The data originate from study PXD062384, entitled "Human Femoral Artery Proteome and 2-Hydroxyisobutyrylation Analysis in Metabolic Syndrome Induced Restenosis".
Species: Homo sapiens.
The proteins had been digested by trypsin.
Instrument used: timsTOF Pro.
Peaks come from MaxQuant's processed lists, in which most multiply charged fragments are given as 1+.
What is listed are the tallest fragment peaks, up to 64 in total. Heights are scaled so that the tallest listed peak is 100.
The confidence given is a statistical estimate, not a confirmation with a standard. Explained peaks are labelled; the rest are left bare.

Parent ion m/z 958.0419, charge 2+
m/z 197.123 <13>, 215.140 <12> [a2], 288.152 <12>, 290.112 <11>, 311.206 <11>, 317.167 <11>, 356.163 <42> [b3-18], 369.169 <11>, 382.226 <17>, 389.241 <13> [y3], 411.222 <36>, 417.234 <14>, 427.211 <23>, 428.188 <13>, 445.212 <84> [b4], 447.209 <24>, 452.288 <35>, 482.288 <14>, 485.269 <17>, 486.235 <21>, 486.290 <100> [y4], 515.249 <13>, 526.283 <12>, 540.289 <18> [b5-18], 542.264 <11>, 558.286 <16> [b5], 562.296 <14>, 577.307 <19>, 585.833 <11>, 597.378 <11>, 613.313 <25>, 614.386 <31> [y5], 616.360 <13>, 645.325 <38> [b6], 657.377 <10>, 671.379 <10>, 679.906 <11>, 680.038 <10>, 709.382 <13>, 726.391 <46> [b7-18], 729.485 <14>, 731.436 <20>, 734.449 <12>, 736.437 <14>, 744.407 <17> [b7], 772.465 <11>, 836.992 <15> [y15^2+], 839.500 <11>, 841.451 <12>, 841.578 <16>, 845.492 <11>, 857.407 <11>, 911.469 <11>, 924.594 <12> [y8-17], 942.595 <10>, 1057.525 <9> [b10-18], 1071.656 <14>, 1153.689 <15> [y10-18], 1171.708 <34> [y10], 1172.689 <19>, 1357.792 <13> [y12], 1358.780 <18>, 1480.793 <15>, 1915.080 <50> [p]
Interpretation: EIMALSVTETLIKPLEK, firm
Calculated mass: 1914.0748 Da; Precursor error: -2.9 ppm; Share of listed intensity explained: 45%; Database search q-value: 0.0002; From protein: Rho GTPase-activating protein 10 (ARHGAP10, A1A4S6); Residues: 102-118; Species: Homo sapiens; Observed mass: 1914.069 Da; Stretches of unproven order: E1-I2, M3-A4, T8-I12, L15-K17